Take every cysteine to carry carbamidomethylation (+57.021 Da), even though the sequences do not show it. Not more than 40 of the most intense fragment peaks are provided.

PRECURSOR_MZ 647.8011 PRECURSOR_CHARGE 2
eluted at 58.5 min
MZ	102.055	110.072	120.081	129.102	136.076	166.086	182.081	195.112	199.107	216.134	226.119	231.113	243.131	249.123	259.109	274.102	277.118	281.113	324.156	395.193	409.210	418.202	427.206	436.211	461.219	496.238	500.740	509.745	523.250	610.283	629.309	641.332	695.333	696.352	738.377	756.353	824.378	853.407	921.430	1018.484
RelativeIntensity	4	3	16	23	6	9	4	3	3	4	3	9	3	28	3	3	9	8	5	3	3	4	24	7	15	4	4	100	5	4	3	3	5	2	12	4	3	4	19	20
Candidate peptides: {"EFPPEAQSKDF": "high, 99%"}
Elemental formula: C59H83N13O20
Calculated mass: 1293.5877 Da
Mass error: -0.1 ppm
Intensity explained: 69%
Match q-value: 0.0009
Order not shown by the fragments: E1-F2, A6-Q7
Labelled peaks:
y9++	509.745
a2+	249.123
y9+	1018.484
y8+	921.430
F immonium	120.081
y8++	461.219
y1+	166.086
b2+	277.118
y2+	281.113
y6+	695.333
internal PPEAQ	523.250
internal PPE	324.156
y4+	496.238
internal SK	216.134
internal PPEAQS	610.283
y9-H2O++	500.740
a1+	102.055
b2-H2O+	259.109
y7+	824.378
internal PP	195.112
internal PPEA	395.193
y3+	409.210

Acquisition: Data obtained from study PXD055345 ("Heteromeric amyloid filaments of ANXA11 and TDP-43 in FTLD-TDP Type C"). In terms of species, the sample is from Homo sapiens. Recorded for this sample: material: prefrontal cortex, sarkosyl-insoluble filament extract; clinical group: FTLD-TDP type C; extract: sarkosyl-insoluble, chymotrypsin digest; fraction: 1. Protease: chymotrypsin. The mass spectrometer used was Q Exactive Plus, with HCD as the fragmentation method.